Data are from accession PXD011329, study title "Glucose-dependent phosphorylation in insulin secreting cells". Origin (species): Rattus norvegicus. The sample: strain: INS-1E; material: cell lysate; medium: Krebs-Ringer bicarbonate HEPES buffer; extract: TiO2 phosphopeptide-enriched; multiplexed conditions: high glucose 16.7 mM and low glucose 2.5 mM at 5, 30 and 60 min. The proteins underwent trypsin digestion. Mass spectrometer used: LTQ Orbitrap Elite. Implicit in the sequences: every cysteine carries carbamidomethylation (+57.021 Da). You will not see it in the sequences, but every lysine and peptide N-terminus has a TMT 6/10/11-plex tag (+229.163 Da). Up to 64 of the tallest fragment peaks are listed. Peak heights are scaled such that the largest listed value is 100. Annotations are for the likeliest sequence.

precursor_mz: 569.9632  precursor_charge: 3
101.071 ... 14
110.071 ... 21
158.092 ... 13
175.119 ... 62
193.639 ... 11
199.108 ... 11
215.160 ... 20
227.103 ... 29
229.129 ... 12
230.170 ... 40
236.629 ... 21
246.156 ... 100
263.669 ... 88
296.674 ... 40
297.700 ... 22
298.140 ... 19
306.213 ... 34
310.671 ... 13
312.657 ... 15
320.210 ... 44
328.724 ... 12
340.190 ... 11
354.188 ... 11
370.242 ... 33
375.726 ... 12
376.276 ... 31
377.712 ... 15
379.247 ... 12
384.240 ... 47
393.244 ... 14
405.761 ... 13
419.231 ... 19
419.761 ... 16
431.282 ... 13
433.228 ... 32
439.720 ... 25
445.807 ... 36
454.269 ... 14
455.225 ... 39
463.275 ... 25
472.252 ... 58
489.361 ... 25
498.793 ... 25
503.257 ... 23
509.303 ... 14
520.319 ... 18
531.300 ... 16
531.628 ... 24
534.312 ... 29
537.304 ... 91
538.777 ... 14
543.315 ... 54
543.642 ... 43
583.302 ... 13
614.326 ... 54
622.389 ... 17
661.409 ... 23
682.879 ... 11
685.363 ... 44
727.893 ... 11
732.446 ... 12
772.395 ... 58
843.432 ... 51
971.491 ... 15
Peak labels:
y1 175.119
y2 246.156
y4 472.252
y4++ 236.629
y6 614.326
y7 685.363
y8 772.395
y9 843.432
y10 971.491
b1++ 193.639
b3++ 312.657
b5++ 433.228
b9++ 583.302
y1-NH3 158.092
y2-NH3 229.129
y4-NH3 455.225
b3-H3PO4++ 263.669
b4-H3PO4++ 320.210
b5-H3PO4++ 384.240
b6-H3PO4++ 419.761
b7-H3PO4++ 463.275
b7-H2O++ 503.257
b8-H3PO4++ 498.793
b8-H2O++ 538.777
b9-H3PO4++ 534.312
b12-H3PO4++ 682.879
parent-H3PO4+++ 537.304
internal PE-CO 199.108
internal PE 227.103
internal APE 298.140
immonium Q 101.071
whole tag 230.170
Sequence: RAS[+79.9663]LQASAAAPEAR - 0.99
Chemical formula: C65[13C]4H120N22[15N]O25P
Monoisotopic mass: 1706.8668 Da
Share of listed intensity explained: 62%
Protein match: AMP deaminase 2 (Ampd2, Q02356)
Protein positions: 19-32
Species: Rattus norvegicus
Stretches of unproven order: A2-S3, P11-E12